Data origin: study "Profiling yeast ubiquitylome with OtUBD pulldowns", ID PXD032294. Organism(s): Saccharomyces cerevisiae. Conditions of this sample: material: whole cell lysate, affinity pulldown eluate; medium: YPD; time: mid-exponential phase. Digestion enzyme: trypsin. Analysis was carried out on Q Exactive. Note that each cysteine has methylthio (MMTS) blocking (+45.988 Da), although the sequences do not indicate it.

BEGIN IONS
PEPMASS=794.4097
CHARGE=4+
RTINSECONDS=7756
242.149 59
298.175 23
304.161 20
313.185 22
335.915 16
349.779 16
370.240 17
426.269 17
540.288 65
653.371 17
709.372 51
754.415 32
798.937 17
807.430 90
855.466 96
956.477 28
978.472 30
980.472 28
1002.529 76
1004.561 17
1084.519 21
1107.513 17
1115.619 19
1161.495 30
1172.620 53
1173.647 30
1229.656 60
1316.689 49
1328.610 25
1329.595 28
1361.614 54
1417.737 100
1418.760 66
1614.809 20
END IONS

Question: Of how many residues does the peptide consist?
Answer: 28 residues in total.

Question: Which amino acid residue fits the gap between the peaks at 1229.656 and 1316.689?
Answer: The match is serine (S): gap 87.033, residue mass 87.032.

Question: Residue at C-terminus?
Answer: Arginine (R)

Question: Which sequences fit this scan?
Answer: LQKLENDDQINSYPVTSGGLFTTIHVER
Match probability: 99%

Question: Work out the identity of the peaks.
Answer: 242.149 = b2, 298.175 = b5-NH3^2, 304.161 = y2, 370.240 = b3, 540.288 = y4, 653.371 = y5, 709.372 = y13^2, 754.415 = y6, 807.430 = y15^2, 855.466 = y7, 956.477 = b8, 1002.529 = y8, 1084.519 = b9, 1115.619 = y9, 1172.620 = y10, 1229.656 = y11, 1316.689 = y12, 1417.737 = y13